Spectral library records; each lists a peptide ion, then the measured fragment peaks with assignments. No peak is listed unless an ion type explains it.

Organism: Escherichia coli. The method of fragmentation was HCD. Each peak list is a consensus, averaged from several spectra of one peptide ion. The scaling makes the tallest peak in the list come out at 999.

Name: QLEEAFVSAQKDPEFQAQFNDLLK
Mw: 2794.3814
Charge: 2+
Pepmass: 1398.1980
msms:
  1389.685: 999  # precursor-NH3(2+)
  1449.737: 874  # y12
  1978.995: 320  # y17
  1346.658: 310  # b12
  554.245: 310  # b5-NH3
  1389.188: 300  # precursor-H2O(2+)
  1329.637: 288  # b12-NH3
  1564.765: 274  # y13
  701.316: 213  # b6-NH3
  1692.857: 178  # y14
  749.419: 177  # y6
  948.515: 177  # y8
  718.340: 175  # b6
  817.408: 155  # b7
  571.273: 147  # b5
  373.280: 147  # y3
  602.353: 132  # y5
  1223.641: 128  # y10
  1803.878: 127  # y15-NH3
  1328.649: 124  # b12-H2O
  1891.960: 120  # y16
  483.208: 117  # b4-NH3
  2078.056: 109  # y18
  800.385: 106  # b7-NH3
  877.478: 104  # y7
  1820.914: 94  # y15
  1213.606: 93  # y21(2+) iso1
  1076.573: 89  # y9
  488.307: 85  # y4
  330.129: 77  # EEA internal
  1268.614: 76  # b22(2+)
  799.398: 75  # b7-H2O
  700.329: 69  # b6-H2O
  1148.585: 69  # y20(2+)
  500.234: 68  # b4
  371.192: 68  # b3
  904.438: 68  # b8
  242.150: 66  # b2
  1432.713: 66  # y12-NH3
  553.261: 65  # b5-H2O
  354.165: 65  # b3-NH3
  260.197: 62  # y2
  886.428: 61  # b8-H2O
  690.346: 58  # a6
  2225.124: 57  # y19
  1113.066: 55  # y19(2+)
  1213.104: 54  # y21(2+)
  1277.629: 54  # y22(2+)
  482.224: 53  # b4-H2O
  1103.532: 53  # b10
  259.092: 51  # EE internal
  1547.746: 50  # y13-NH3
  860.451: 49  # y7-NH3
  1961.967: 49  # y17-NH3
  214.155: 49  # a2
  957.467: 49  # b9-H2O
  989.997: 46  # y17(2+)
Posterior probability: 0.99

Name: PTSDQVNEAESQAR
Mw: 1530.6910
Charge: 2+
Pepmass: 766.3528
msms:
  904.411: 999  # y8
  1333.599: 505  # y12
  1003.480: 485  # y9
  171.113: 426  # a2
  661.327: 383  # y6
  199.108: 364  # b2
  401.167: 357  # b4
  1131.538: 278  # y10
  461.247: 267  # y4
  790.368: 255  # y7
  529.225: 249  # b5
  175.119: 220  # y1
  1246.566: 192  # y11
  1434.643: 187  # y13
  590.290: 185  # y5
  268.129: 171  # b3-H2O
  628.294: 158  # b6
  757.847: 153  # precursor-H2O(2+) iso1
  757.351: 118  # precursor-H2O(2+)
  1114.510: 106  # y10-NH3
  181.097: 104  # b2-H2O
  331.125: 91  # SDQ internal
  600.298: 87  # a6
  246.156: 80  # y2
  887.387: 69  # y8-NH3
  286.140: 63  # b3
  383.156: 61  # b4-H2O
  511.215: 57  # b5-H2O
  432.172: 43  # TSDQ internal
  374.215: 41  # y3
Posterior probability: 0.99